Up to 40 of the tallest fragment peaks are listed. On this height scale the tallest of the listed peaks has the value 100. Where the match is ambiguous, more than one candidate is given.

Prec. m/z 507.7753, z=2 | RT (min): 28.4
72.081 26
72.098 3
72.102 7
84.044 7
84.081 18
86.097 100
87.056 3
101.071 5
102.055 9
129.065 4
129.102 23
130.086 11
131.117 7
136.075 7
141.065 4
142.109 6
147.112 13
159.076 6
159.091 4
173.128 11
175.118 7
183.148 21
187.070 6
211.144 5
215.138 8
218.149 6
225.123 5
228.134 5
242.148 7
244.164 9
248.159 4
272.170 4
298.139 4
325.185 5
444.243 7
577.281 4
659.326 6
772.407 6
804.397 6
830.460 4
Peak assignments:
m/z 147.112: y(1) +K
m/z 577.281: y(5)
m/z 804.397: y(7) +NL
m/z 211.144: b(2) +PL
m/z 325.185: b(3) +N
m/z 129.102: y(1)-H2O
m/z 130.086: y(1)-NH3
m/z 183.148: a(2)
m/z 215.138: int. LT
m/z 228.134: int. LN
m/z 84.044: E-H2O immonium
m/z 84.081: K-NH3 immonium
m/z 86.097: L/I immonium
m/z 87.056: N immonium
m/z 102.055: E immonium
Peptide: PLNLTAEEK [about even, 55%]

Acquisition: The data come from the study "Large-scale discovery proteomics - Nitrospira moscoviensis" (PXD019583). Material from Nitrospira moscoviensis was analysed. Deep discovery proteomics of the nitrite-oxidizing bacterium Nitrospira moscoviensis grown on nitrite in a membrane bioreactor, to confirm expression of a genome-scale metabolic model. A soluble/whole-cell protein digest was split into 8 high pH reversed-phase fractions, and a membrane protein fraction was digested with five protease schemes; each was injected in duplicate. Experimental condition: run type: fraction series; strain: M-1; genome: NZ_CP011801.1; material: cells; medium: NOB mineral salts medium with nitrite; setting: membrane bioreactor, steady state; extract: soluble protein fraction, high pH reversed-phase fractionated; fraction: high pH fraction 2. The peptides result from digestion with trypsin. Source instrument: Q Exactive.